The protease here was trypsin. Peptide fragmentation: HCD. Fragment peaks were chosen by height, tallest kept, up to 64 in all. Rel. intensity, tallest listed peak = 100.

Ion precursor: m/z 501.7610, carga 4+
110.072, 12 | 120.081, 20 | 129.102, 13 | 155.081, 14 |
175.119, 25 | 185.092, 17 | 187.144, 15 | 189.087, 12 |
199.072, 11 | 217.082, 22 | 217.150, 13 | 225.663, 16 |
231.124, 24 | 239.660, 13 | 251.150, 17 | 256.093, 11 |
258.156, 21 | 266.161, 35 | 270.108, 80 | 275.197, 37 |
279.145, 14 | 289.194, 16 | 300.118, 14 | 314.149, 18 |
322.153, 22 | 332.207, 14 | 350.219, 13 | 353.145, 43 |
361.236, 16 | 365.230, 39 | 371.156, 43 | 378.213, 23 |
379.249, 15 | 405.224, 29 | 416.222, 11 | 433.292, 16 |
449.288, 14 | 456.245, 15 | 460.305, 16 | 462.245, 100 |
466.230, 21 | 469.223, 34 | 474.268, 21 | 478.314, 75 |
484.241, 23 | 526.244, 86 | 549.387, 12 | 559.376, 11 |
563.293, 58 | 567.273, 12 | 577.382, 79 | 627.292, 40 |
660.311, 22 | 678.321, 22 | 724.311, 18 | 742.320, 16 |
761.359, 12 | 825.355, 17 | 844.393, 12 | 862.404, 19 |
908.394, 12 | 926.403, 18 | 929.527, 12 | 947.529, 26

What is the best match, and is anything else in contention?
#1 KHLVVPGDTITTDTGFM(+15.99)R - very high

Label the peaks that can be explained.
y1 +R = 175.119 | y2 +M(+15.99) = 322.153 | y3 +F = 469.223 | y4 +G = 526.244 | y5 +T = 627.292 | y5^2 = 314.149 | y6 +D = 742.320 | b2 +KH = 266.161 | b3 +L = 379.249 | b4 +V = 478.314 | b4^2 = 239.660 | b5 +V = 577.382 | b5^2 = 289.194 | b9 = 947.529 | b9^2 = 474.268 | y2-64 = 258.156 | y3-64 = 405.224 | y4-64 = 462.245 | y5-64 = 563.293 | y6-64 = 678.321 | y6-18 = 724.311 | y7-18 = 825.355 | y8-18 = 926.403 | b3-18 = 361.236 | b4-18 = 460.305 | b5-18 = 559.376 | b9-18 = 929.527 | a5 = 549.387 | internal PG = 155.081 | internal DT-28 = 189.087 | internal DT-18 = 199.072 | internal DT = 217.082 | internal HL = 251.150 | internal PGD = 270.108 | internal HLV = 350.219 | internal PGDT = 371.156 | internal HLVV = 449.288 | internal PGDTI = 484.241 | imm(H) = 110.072 | imm(F) = 120.081

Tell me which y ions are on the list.
y1, y2, y3, y4, y5 and y6.

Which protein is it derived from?
Exosome complex component RRP4 (EXOSC2, Q13868), residues 24 to 41.

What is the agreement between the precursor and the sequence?
The expected m/z is 501.7609, making the error +0.1 ppm.

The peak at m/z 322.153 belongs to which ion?
The ion y2 gives the peak at m/z 322.153; it corresponds to the last 2 residues (MR), charge 1+.